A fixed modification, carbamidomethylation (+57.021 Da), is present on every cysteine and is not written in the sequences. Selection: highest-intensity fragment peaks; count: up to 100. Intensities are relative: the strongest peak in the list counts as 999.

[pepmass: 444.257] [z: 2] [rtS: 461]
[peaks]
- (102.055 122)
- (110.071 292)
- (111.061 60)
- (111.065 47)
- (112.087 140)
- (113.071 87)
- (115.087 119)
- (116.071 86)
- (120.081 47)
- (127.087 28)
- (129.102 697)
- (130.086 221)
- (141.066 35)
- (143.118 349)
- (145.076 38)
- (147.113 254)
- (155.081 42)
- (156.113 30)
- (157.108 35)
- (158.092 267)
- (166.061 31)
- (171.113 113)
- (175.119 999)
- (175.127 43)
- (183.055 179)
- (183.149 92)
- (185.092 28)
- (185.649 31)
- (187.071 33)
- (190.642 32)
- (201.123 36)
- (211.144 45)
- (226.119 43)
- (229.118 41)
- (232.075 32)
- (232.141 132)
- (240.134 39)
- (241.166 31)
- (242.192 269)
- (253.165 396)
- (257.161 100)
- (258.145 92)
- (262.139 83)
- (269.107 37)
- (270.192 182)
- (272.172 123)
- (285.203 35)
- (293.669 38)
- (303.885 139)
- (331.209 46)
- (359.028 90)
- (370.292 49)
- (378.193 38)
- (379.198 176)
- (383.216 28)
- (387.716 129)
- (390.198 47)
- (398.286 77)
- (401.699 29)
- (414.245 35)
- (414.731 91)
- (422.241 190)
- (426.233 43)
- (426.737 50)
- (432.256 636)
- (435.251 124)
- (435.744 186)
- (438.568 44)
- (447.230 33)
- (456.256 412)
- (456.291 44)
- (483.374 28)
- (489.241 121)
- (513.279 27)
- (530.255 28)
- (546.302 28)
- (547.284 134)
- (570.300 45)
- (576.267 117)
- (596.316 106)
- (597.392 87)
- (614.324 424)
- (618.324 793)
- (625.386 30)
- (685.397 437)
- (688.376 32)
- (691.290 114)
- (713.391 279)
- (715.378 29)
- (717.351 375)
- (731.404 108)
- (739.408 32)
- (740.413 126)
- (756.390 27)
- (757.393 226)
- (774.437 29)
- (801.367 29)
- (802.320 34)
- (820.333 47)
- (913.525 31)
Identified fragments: 175.119: y1 | 618.324: y6 | 432.256: y4 | 685.397: a7 | 614.324: b6 | 456.256: b4 | 253.165: b2-NH3 | 713.391: b7 | 158.092: y1-NH3 | 757.393: y7-NH3 | 435.744: parent-NH3++ | 270.192: b2 | 379.198: y7-NH3++ | 112.087: immonium R-NH3 | 547.284: y5 | 387.716: y7++ | 435.251: parent-H2O++ | 596.316: b6-H2O | 257.161: y2-NH3 | 258.145: internal-GTV | 240.134: internal-GTV-H2O | 201.123: internal-TV | 414.245: y4-H2O | 157.108: y1-H2O | 187.071: internal-AD | 530.255: y5-NH3 | 513.279: b5
Rank 1: LRADGTVR, almost certain, 99%
Molecular formula: C36H66N14O12; Calculated mass: 886.4985 Da; Backbone bonds with an ion: 7 of 7; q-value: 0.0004; Species: Homo sapiens; Neutral mass: 886.499 Da; Order taken from the database: none

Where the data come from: The analysed material came from Homo sapiens. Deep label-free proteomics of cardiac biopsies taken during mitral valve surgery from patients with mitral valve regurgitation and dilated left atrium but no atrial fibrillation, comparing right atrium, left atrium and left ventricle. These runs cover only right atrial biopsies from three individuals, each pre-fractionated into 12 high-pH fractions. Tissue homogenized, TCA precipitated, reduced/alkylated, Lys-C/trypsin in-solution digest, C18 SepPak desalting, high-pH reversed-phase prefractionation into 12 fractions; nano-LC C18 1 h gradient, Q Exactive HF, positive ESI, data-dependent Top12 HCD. Sample details: material: right atrium biopsy; clinical group: mitral valve regurgitation; fraction: 6. Proteolysis: trypsin. The fragmentation method was HCD.